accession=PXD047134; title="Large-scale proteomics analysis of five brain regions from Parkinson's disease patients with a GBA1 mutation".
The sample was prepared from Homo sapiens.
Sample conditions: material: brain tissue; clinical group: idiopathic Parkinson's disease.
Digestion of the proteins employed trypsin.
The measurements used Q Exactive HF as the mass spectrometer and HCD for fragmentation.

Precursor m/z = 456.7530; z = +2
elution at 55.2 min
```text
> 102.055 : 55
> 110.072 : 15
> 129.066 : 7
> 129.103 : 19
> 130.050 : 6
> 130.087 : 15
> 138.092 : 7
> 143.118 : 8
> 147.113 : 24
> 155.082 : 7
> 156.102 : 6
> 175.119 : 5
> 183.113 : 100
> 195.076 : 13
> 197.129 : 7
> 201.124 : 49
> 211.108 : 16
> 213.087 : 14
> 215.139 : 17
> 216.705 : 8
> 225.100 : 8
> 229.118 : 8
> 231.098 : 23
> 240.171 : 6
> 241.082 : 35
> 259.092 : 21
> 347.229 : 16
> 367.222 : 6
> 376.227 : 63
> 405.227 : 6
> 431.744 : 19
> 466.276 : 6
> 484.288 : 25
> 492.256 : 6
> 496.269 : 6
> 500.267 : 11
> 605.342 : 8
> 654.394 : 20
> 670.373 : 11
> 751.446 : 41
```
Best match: EIAVLCHK [55%]
Measured neutral mass: 911.491 Da
Ion assignments:
- 147.113: y1
- 500.267: y4
- 670.373: y6
- 129.103: y1-H2O
- 130.087: y1-NH3
- 102.055: a1
- 215.139: a2
- 110.072: imm(H)